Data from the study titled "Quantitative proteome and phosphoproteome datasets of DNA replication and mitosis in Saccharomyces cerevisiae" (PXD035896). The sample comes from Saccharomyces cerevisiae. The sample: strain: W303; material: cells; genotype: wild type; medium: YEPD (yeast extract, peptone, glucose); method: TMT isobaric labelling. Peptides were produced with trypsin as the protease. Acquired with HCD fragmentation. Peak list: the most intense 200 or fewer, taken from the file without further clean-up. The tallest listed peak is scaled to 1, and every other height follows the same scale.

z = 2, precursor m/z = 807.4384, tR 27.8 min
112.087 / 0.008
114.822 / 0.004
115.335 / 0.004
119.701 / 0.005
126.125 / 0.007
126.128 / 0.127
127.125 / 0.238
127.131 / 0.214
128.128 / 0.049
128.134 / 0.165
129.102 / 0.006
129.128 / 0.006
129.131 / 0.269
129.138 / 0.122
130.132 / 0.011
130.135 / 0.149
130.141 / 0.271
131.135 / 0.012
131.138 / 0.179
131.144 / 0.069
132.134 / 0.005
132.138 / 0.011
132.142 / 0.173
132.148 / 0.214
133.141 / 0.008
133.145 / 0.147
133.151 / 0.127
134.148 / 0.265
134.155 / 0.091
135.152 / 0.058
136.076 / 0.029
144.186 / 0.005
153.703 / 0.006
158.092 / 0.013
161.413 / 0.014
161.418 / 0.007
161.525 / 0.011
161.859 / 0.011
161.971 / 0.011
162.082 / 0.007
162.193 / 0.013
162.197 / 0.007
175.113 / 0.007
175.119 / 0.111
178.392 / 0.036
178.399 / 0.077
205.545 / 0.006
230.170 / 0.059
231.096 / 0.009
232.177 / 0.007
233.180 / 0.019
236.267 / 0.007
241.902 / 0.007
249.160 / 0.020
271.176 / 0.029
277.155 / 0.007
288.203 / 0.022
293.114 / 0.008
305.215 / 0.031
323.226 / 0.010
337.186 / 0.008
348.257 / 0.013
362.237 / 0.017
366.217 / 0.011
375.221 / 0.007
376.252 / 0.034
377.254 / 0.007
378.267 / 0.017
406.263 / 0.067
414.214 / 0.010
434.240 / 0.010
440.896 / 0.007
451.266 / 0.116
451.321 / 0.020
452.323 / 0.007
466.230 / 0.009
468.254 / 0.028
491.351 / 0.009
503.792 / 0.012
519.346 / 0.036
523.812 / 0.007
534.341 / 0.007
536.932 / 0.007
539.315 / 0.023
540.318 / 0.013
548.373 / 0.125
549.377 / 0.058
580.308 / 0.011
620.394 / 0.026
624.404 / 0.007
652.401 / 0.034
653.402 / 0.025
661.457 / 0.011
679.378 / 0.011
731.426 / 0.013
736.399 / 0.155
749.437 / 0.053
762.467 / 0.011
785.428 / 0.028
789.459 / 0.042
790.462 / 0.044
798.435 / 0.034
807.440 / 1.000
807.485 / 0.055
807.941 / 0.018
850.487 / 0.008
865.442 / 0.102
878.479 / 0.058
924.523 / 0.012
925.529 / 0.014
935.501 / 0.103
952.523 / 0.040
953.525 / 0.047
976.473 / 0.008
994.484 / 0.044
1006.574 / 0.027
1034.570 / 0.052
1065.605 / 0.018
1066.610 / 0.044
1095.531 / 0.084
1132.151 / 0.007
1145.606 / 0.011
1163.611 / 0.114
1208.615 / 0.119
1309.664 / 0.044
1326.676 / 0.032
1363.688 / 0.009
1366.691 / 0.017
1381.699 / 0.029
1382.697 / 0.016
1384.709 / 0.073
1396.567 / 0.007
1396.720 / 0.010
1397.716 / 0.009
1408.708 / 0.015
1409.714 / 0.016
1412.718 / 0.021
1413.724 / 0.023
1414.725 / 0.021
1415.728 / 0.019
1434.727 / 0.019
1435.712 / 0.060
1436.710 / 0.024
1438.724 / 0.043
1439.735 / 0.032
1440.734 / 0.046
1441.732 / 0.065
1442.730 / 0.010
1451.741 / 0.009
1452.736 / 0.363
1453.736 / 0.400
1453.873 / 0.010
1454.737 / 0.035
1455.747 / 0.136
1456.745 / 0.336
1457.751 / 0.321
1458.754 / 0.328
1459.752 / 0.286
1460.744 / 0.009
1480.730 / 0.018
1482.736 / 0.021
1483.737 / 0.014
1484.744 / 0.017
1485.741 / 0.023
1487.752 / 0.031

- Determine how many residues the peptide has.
  Peptide length = 11 residues.

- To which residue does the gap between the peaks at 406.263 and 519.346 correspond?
  Delta = 113.083; match: leucine or isoleucine (L/I) (residue mass 113.084).

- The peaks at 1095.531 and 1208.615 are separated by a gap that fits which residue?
  The residue matching the gap of 113.084 is leucine or isoleucine (L/I), residue mass 113.084.

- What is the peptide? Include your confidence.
  (tmtpro)-TLTEEGVEYLR
Est. probability: 0.99

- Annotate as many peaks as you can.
  807.440: precursor(2+)
130.141: reporter
129.131: reporter
134.148: reporter
127.125: reporter
127.131: reporter
132.148: reporter
131.138: reporter
132.142: reporter
128.134: reporter
736.399: y6
130.135: reporter
133.145: reporter
133.151: reporter
126.128: reporter
129.138: reporter
1208.615: y10
451.266: y3
1163.611: b8
175.119: y1
935.501: b6
865.442: y7
134.155: reporter
1095.531: y9
131.144: reporter
406.263: b1
878.479: b5
135.152: reporter
749.437: b4
1034.570: b7
128.128: reporter
994.484: y8
519.346: b2
798.435: precursor-H2O(2+)
1326.676: b9
305.215: tag ion
136.076: Imm-Y
271.176: y2-NH3
1006.574: a7
620.394: b3
288.203: y2
807.941: precursor(2+) isotope
378.267: a1
731.426: b4-H2O
158.092: y1-NH3
131.135: reporter
580.308: y4
679.378: y5
1145.606: b8-H2O
130.132: reporter
132.138: reporter
434.240: y3-NH3
491.351: a2
976.473: y8-H2O
133.141: reporter
112.087: Imm-R-NH3
850.487: a5
126.125: reporter
129.128: reporter
132.134: reporter

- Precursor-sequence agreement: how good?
  The expected m/z is 807.4389, making the error -0.6 ppm.